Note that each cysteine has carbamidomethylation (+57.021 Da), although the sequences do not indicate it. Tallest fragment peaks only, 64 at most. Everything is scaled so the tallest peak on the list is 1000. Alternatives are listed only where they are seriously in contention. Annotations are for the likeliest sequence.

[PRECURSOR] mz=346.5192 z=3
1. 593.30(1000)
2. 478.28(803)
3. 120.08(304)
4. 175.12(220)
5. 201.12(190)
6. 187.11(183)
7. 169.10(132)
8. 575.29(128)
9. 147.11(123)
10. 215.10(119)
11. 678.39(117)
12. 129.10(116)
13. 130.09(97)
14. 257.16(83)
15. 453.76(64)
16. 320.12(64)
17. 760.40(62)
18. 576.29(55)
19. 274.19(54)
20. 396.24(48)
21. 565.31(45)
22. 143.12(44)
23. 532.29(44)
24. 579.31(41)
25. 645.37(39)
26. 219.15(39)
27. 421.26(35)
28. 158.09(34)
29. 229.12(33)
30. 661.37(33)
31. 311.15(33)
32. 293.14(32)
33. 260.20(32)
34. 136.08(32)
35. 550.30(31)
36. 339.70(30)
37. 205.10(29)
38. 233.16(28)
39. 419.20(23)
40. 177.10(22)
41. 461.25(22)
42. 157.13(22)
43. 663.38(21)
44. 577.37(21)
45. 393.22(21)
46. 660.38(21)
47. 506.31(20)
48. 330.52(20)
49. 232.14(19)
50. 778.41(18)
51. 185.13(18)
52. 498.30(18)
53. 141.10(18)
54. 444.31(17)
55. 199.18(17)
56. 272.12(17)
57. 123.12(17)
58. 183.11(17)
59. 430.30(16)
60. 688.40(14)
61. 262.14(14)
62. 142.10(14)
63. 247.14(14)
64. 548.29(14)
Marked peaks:
ion	m/z
Imm-F	120.08
y1-H2O	129.10
y1-NH3	130.09
y1	147.11
y2	262.14
y5 2+	339.70
y6 2+	396.24
y7 2+	453.76
y4-NH3	548.29
y4	565.31
y5-H2O	660.38
y5-NH3	661.37
y5	678.39
Possible sequences:
- MDLIRFDK (prob. 99%)
Chemical formula: C46H76N12O13S
Share of listed intensity explained: 20%
Cleavages seen: 6 of 7
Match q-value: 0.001

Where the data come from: The digest was prepared with trypsin. How were the spectra acquired? On Q Exactive HF, using HCD.